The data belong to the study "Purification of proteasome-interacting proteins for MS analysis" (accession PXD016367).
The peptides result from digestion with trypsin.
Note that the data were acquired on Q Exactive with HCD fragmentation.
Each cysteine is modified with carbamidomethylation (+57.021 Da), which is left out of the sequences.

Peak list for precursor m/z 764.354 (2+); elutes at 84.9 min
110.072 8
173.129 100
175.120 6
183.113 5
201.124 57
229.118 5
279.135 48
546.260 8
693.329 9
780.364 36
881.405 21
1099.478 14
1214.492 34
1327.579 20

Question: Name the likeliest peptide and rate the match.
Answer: SILDW(diox)TSFNQER, 90%

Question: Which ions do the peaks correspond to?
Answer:
- y1 +R, 175.12
- y4 +NQE, 546.26
- y5 +F, 693.33
- y6 +S, 780.36
- y7 +T, 881.41
- y8 +W(diox), 1099.48
- y9 +D, 1214.49
- y10 +L, 1327.58
- b2 +SI, 201.12
- b2-H2O, 183.11
- a2, 173.13
- internal-LD, 229.12

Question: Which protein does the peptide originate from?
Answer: Alpha-galactosidase A (GLA, P06280), residues 241 to 252.